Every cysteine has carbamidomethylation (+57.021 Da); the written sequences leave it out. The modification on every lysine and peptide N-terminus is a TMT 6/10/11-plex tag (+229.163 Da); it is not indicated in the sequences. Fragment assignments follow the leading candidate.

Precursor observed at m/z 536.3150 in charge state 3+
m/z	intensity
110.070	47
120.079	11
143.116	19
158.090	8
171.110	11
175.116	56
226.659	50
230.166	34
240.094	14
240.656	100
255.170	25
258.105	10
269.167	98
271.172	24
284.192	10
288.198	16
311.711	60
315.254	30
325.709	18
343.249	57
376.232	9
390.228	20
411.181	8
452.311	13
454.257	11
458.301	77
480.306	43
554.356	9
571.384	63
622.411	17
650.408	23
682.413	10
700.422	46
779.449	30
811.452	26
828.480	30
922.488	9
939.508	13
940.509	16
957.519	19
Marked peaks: 175.116 (y1), 288.198 (y2), 458.301 (y4), 571.384 (y5), 700.422 (y6), 828.480 (y7), 957.519 (y8), 343.249 (b1), 480.306 (b2), 240.656 (b2 2+), 269.167 (b3 2+), 650.408 (b4), 325.709 (b4 2+), 779.449 (b5), 390.228 (b5 2+), 454.257 (b6 2+), 158.090 (y1-NH3), 271.172 (y2-NH3), 554.356 (y5-NH3), 682.413 (y6-H2O), 811.452 (y7-NH3), 939.508 (y8-H2O), 315.254 (a1), 452.311 (a2), 622.411 (a4), 143.116 (int. GL-CO), 171.110 (int. GL), 240.094 (int. EQ-H2O), 258.105 (int. EQ), 284.192 (int. LGL), 110.070 (imm. H), 230.166 (whole tag)
Ranked matches:
* IHGLEQELGLLR: very strong, 99%
Calculated mass: 1605.9405 Da; Backbone bonds with an ion: 10 of 11; Protein match: 5-azacytidine-induced protein 2 (Azi2, Q9QYP6); Position in protein: 170-181; Organism: Mus musculus; Residues the ladder does not order: G9-L10

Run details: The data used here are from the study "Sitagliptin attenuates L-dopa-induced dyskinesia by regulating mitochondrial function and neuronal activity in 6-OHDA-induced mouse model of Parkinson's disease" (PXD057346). Taxonomy: Mus musculus. The study tests whether sitagliptin, an antidiabetic drug, reduces L-dopa-induced dyskinesia in a mouse model of Parkinson's disease made by unilateral 6-OHDA lesion. Lesioned mice received L-dopa with vehicle or with sitagliptin for 11 days, and striatal proteomes were compared by TMT 11-plex labelling with high-pH fractionation. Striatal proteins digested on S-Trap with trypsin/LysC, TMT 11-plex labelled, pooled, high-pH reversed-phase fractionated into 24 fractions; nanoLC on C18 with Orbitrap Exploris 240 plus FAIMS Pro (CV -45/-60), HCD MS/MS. Sample details: run type: fraction series; material: striatum; mixed conditions: vehicle + L-dopa and sitagliptin + L-dopa; fraction: fraction 05. Protease for the digest: trypsin. The mass spectrometer used was Orbitrap Exploris 240, with HCD as the fragmentation method.